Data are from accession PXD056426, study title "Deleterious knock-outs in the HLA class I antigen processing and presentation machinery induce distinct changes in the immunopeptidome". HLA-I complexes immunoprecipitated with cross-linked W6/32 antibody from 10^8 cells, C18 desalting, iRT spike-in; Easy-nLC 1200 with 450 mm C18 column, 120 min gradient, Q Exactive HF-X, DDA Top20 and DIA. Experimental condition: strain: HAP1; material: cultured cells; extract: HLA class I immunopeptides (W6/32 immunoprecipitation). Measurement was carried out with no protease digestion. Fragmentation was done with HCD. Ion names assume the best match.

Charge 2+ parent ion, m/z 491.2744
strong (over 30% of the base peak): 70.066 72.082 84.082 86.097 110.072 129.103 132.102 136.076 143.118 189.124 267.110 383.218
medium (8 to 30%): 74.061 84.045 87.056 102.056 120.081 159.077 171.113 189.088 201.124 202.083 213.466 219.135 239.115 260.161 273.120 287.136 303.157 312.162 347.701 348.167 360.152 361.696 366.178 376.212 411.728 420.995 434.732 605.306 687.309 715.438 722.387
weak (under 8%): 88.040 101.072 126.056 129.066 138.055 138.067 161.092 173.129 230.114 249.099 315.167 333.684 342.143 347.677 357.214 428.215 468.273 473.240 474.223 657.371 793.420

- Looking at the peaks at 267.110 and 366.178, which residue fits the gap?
  They sit 99.068 apart, and that matches valine (V) (residue mass 99.068).

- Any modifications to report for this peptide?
  No modifications to list.

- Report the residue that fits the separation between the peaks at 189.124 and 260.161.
  Subtraction gives 71.037, which matches the residue mass of alanine (A) (71.037).

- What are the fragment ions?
  132.10 is y1, 189.12 is y2, 260.16 is y3, 715.44 is y7, 267.11 is b2, 366.18 is b3, 312.16 is b5 2+, 722.39 is b6, 361.70 is b6 2+, 793.42 is b7, 171.11 is y2-H2O, 249.10 is b2-H2O, 348.17 is b3-H2O, 605.31 is b5-H2O, 303.16 is b5-H2O 2+, 239.12 is a2, 101.07 is internal AG-CO, 129.07 is internal AG, 357.21 is internal EVK, 72.08 is imm. V, 84.05 is imm. E-H2O, 84.08 is imm. K-NH3, 86.10 is imm. L/I, 102.06 is imm. E, 110.07 is imm. H

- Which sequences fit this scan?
  HEVKEVAGI (high)

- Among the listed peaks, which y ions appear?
  y1, y2, y3 and y7.